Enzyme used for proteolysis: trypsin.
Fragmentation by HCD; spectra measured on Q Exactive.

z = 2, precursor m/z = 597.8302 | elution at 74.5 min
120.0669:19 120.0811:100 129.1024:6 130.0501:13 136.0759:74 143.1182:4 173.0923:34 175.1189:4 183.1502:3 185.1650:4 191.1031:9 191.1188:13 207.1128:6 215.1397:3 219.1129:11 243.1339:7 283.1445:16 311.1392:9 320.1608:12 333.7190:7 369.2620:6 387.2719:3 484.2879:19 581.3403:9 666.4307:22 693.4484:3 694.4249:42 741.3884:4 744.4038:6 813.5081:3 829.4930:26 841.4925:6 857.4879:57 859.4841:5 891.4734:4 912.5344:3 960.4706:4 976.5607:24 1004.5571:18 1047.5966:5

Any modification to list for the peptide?
Negative.

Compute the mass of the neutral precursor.
The m/z less the proton mass (1.00728), all multiplied by 2, is 1193.646 Da.

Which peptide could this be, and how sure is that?
* IVRDPIYFAT, probability 0.99

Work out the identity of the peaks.
120.0669 y1 | 191.1031 y2 | 369.2620 b3 | 484.2879 b4 | 581.3403 b5 | 694.4249 b6 | 857.4879 b7 | 1004.5571 b8 | 173.0923 y2-18 | 320.1608 y3-18 | 185.1650 a2 | 666.4307 a6 | 829.4930 a7 | 976.5607 a8 | 191.1188 FA-28 internal | 219.1129 FA internal | 283.1445 YF-28 internal | 311.1392 YF internal | 120.0811 F immonium | 136.0759 Y immonium

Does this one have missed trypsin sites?
Missed cleavages: 1; C-terminal to R3.